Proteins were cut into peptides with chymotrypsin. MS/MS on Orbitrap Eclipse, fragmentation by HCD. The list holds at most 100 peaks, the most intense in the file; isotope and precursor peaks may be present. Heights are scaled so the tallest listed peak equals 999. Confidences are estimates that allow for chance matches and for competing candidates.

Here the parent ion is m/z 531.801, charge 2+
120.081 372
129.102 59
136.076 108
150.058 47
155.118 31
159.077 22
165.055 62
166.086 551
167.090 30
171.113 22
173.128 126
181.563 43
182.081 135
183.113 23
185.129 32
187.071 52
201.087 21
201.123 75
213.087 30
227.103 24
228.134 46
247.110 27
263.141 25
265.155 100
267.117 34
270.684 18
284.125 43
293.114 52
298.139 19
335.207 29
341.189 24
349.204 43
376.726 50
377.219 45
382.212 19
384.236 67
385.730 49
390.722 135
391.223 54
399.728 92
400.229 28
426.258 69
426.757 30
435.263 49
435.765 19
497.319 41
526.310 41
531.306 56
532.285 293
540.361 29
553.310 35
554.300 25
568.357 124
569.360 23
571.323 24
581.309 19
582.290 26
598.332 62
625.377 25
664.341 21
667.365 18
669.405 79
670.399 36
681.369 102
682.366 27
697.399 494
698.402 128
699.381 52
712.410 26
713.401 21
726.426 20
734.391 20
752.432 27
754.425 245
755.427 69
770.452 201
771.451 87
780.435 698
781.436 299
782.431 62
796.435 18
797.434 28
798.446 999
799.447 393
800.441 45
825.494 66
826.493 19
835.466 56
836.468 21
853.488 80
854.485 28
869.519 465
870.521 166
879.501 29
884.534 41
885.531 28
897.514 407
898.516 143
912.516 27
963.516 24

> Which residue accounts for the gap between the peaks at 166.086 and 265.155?
The interval measures 99.069 and matches valine (V), residue mass 99.068.

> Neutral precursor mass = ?
1061.587 Da, obtained as 2 × (m/z − 1.00728).

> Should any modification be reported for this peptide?
Negative.

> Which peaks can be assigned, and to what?
166.086: y1 | 265.155: y2 | 835.466: y7 | 228.134: b2 | 384.236: b3 | 497.319: b4 | 568.357: b5 | 697.399: b6 | 349.204: b6++ | 798.446: b7 | 399.728: b7++ | 897.514: b8 | 780.435: b7-H2O | 390.722: b7-H2O++ | 879.501: b8-H2O | 540.361: a5 | 669.405: a6 | 770.452: a7 | 869.519: a8 | 173.128: int(TV-CO) | 183.113: int(TV-H2O) | 185.129: int(LA) | 201.087: int(AE) | 201.123: int(TV) | 120.081: imm(F) | 167.090: y1 isotope | 391.223: b7-H2O++ isotope | 400.229: b7++ isotope | 569.360: b5 isotope | 698.402: b6 isotope | 771.451: a7 isotope | 781.436: b7-H2O isotope | 799.447: b7 isotope | 836.468: y7 isotope | 870.521: a8 isotope | 898.516: b8 isotope

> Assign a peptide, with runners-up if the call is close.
{"VQRLAETVF": 0.99}

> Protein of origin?
Cytoplasmic dynein 1 heavy chain 1 (DYNC1H1, Q14204), residues 833 to 841.

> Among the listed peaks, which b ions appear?
b2, b3, b4, b5, b6, b7 and b8.